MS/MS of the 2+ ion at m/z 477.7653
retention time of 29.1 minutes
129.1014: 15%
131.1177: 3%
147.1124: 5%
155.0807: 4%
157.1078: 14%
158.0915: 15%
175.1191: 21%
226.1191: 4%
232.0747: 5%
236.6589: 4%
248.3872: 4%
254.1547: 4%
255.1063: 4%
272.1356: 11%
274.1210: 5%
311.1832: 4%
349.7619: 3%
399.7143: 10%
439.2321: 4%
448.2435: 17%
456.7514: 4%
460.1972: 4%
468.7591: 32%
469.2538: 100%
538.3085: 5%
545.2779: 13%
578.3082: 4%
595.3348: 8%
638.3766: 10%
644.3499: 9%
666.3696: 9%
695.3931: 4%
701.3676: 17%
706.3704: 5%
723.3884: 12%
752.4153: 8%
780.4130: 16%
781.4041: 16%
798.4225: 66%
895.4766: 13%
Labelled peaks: 175.12 y1, 545.28 y7, 644.35 y8, 701.37 y9, 798.42 y10, 399.71 y10++, 311.18 b3, 538.31 b6, 595.33 b7, 666.37 b8, 723.39 b9, 780.41 b10, 157.11 y1-H2O, 158.09 y1-NH3, 272.14 y3-NH3, 781.40 y10-NH3, 578.31 b7-NH3, 706.37 b9-NH3, 638.38 a8, 695.39 a9, 752.42 a10, 468.76 parent-H2O++, 469.25 parent-NH3++, 155.08 PG internal, 439.23 PGVGAG internal
Proposed sequence: RPGVGAGAGGR
Estimated probability: 99%
Modifications: none
Elemental formula: C38H67N17O12
Monoisotopic mass: 953.5155 Da
Precursor mass error: +0.6 ppm
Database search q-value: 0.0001
Organism: Homo sapiens
Order taken from the database: G5-A6

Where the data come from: Sample origin: Homo sapiens. Sample conditions: strain: HEK293T; material: cells; genotype: 3x-FLAG-viperin overexpression; treatment: anti-FLAG pull-down; extract: anti-FLAG immunoprecipitation. Protein cleavage by trypsin. The measurements used Orbitrap Fusion as the mass spectrometer and HCD for fragmentation.